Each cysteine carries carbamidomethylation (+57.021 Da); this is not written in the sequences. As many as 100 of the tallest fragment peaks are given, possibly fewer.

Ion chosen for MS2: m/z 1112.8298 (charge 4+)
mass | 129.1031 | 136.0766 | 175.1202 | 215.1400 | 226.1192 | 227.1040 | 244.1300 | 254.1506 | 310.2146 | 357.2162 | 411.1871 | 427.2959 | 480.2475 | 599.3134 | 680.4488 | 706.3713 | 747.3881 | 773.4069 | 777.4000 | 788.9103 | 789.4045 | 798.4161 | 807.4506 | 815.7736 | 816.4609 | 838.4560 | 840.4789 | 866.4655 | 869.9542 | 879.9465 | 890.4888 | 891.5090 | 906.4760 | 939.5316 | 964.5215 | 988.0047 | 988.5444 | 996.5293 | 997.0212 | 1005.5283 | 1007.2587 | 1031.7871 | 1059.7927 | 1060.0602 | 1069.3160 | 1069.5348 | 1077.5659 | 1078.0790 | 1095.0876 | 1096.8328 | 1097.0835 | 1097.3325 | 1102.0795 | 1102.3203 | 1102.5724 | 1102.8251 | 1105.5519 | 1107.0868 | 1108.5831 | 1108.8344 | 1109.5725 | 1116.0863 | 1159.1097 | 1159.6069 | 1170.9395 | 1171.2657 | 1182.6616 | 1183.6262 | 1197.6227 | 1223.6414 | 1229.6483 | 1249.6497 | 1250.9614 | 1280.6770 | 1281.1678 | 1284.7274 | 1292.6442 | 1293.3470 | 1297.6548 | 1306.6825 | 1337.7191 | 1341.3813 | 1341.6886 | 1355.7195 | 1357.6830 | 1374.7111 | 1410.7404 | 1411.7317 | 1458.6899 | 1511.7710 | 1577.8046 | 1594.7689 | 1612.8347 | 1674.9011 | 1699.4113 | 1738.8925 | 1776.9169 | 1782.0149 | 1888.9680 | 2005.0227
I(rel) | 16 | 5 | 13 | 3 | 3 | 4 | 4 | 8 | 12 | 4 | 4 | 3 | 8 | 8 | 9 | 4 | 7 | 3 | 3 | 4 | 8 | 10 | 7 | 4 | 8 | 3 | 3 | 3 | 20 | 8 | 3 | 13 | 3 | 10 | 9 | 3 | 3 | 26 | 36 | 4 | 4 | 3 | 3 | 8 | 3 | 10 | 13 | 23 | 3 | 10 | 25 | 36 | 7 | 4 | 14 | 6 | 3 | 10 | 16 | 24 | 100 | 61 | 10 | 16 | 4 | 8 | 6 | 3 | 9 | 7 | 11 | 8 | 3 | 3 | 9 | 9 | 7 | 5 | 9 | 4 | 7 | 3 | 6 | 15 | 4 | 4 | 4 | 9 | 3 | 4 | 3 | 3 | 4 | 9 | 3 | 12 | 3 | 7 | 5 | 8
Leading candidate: LTLVFEHVDQDLTTYLDKVPEPGVPTETIKDM[Oxidation]MFQLLR, fair, 70%; alternatively LTLVFEHVDQDLTTYLDKVPEPGVPTETIKDMM[Oxidation]FQLLR, speculative, 15%
The site of the modification is ambiguous.
Source protein: Cyclin-dependent kinase 6 (CDK6, Q00534) | Location: 94-131 | Species: Homo sapiens
Fragment annotation (top candidate): {"Imm-Y": 136.0766, "y1": 175.1202, "b2": 215.1400, "int(PE)": 227.1040, "int(DK)": 244.1300, "int(PGV)": 254.1506, "b3-18": 310.2146, "int(LDK)": 357.2162, "b4": 427.2959, "int(PEPGV)": 480.2475, "y9^2+": 599.3134, "y11^2+": 706.3713, "b13-18^2+": 747.3881, "b14-17^2+": 798.4161, "y6": 807.4506, "y21^3+": 815.7736, "b7": 840.4789, "y14^2+": 869.9542, "b15-17^2+": 879.9465, "b8": 939.5316, "y17-64^2+": 964.5215, "y17-17^2+": 988.0047, "y17^2+": 996.5293, "y8-64": 1005.5283, "y8": 1069.5348, "precursor-64^4+": 1096.8328, "precursor-64^4+ 13C": 1097.0835, "precursor-64^4+ 13C2": 1097.3325, "b19-18^2+": 1107.0868, "precursor-17^4+": 1108.5831, "precursor-17^4+ 13C": 1108.8344, "y19^2+": 1109.5725, "b19^2+": 1116.0863, "y20^2+": 1159.1097, "y20^2+ 13C": 1159.6069, "y9": 1197.6227, "y22^2+": 1280.6770, "y22^2+ 13C": 1281.1678, "b11": 1297.6548, "b24^2+": 1355.7195, "b12": 1410.7404, "y11": 1411.7317, "b13": 1511.7710, "b14": 1612.8347, "y14-64": 1674.9011, "y14": 1738.8925, "b16": 1888.9680}

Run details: Sample species: Homo sapiens. Enzyme used for proteolysis: trypsin. Precursor fragmentation: HCD.